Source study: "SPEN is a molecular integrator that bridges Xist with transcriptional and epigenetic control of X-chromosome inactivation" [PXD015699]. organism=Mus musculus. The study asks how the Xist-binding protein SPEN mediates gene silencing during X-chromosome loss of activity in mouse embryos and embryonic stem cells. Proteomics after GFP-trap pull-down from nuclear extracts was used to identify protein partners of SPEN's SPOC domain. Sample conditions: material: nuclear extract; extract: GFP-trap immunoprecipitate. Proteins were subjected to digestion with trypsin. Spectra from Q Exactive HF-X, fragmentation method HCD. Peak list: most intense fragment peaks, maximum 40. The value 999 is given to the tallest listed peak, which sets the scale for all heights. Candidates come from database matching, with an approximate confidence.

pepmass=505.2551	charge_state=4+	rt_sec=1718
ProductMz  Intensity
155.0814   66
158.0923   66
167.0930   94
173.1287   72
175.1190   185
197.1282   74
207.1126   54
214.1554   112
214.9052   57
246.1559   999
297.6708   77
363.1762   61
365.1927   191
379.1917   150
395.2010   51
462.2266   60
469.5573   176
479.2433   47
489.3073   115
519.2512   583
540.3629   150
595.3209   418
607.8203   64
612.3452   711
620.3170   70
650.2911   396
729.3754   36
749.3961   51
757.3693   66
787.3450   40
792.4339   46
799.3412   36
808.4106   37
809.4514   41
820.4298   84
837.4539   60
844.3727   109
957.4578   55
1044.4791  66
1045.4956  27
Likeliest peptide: QIVRDPGAHSLGHMGTDAR
Est. probability: 99%
Modifications: none
Precursor error: +0.1 ppm
Matched intensity: 78%
Bonds covered: 11 of 18
Order not fixed by the main ion series: Q1-D5, P6-A8, T16-D17
Peak labels:
m/z 155.0814: int(PG)
m/z 158.0923: y_1-NH3+
m/z 175.1190: y_1+
m/z 214.1554: a_2+
m/z 246.1559: y_2+
m/z 297.6708: b_5-H2O++
m/z 363.1762: int(PGAH)
m/z 395.2010: int(HSLG)
m/z 462.2266: y_4+
m/z 469.5573: y_14+++
m/z 479.2433: b_9-NH3++
m/z 519.2512: y_5+
m/z 595.3209: b_5-NH3+
m/z 607.8203: b_12-NH3++
m/z 612.3452: b_5+
m/z 650.2911: y_6+
m/z 749.3961: b_7-NH3+
m/z 787.3450: y_7+
m/z 820.4298: b_8-NH3+
m/z 837.4539: b_8+
m/z 844.3727: y_8+
m/z 957.4578: y_9+
m/z 1044.4791: y_10+